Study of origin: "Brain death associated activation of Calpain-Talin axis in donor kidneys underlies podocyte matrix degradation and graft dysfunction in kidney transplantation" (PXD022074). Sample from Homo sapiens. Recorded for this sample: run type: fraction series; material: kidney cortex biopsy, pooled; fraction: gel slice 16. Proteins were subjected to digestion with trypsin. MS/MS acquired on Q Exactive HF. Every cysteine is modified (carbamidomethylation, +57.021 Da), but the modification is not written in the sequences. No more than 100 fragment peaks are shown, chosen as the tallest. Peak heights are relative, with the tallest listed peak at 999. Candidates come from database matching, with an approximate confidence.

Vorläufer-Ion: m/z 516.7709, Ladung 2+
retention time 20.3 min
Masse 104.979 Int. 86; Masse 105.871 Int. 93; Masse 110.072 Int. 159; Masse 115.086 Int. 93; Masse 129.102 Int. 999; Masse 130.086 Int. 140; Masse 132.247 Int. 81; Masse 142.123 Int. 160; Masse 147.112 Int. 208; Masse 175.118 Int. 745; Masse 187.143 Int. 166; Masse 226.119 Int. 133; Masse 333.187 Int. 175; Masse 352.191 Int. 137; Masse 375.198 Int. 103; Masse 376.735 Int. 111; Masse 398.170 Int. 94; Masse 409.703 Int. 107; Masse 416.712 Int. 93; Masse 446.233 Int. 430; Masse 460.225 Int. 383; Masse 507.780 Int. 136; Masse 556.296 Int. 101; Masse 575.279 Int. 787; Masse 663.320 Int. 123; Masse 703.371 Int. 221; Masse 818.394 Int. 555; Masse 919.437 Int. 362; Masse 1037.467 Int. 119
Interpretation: ITDKEAAER
Certainty: near certain
PTMs: none | Elemental formula: C42H73N13O17 | Precursor mass error: +2.4 ppm | Intensity explained: 56%
Annotated peaks: y1 175.12, a2 187.14, y6^2+ 352.19, y3 375.20, y7^2+ 409.70, y4 446.23, y8^2+ 460.23, y5 575.28, y6 703.37, y7 818.39, y8 919.44